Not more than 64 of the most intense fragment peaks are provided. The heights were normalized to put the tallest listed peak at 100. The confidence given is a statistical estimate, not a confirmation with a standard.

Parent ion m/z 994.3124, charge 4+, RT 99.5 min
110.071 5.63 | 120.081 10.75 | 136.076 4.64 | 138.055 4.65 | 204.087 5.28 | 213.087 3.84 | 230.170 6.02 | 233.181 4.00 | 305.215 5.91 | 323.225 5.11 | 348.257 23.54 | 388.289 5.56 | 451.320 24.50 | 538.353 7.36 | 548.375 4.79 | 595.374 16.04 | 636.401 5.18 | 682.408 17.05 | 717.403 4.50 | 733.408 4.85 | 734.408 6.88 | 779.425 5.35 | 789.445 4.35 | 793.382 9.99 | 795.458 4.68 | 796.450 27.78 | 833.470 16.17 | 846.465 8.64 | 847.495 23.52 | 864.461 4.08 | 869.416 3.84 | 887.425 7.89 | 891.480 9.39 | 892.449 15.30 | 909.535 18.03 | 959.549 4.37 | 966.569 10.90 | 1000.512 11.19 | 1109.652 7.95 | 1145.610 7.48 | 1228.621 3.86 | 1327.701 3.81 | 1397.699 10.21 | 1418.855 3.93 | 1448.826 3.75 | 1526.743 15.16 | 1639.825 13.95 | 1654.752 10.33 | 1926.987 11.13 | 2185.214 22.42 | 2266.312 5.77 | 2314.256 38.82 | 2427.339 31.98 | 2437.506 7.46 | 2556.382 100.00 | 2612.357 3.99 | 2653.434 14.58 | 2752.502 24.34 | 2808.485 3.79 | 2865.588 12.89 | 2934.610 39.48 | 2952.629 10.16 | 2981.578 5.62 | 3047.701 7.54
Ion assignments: [(110.071, "H immonium"), (305.215, "cleaved tag"), (348.257, "a1"), (451.320, "y1"), (538.353, "y2"), (595.374, "y3"), (682.408, "y4"), (779.425, "y5-NH3"), (796.450, "y5"), (846.465, "b5"), (909.535, "y6"), (959.549, "b6"), (1109.652, "y8"), (1145.610, "b8"), (1397.699, "b10"), (1418.855, "y11"), (1526.743, "b11"), (1639.825, "b12"), (2185.214, "b14"), (2314.256, "b15"), (2427.339, "b16"), (2556.382, "b17"), (2653.434, "b18"), (2752.502, "b19"), (2865.588, "b20"), (2934.610, "b21-H2O"), (2952.629, "b21"), (3047.701, "b22-H2O")]
Peptide candidates:
1) (+304.21)-ANLQDIGEHDELLK(+304.21)EIEPVLSILNSGSK(+304.21) (prob. 99%)
PTMs: a TMTpro tag on the N-terminus, a TMTpro tag on K14 and a TMTpro tag on K28 | Monoisotopic mass: 3973.2193 Da | Mass error: +0.3 ppm | Backbone bonds with an ion: 20 of 27 | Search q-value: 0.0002 | Organism: Rattus norvegicus | Stretches of unproven order: A1-D5, G7-E8, H9-D10, L13-K14

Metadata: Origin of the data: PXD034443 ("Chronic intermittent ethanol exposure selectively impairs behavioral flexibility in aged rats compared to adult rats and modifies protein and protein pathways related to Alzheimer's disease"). Taxonomy: Rattus norvegicus. Experimental condition: material: hippocampus; time: aged (70 weeks old at start); tmt mix: ethanol gavage and water gavage rats; fraction: 6. Protein cleavage by trypsin. The experiment used Q Exactive HF as its mass spectrometer.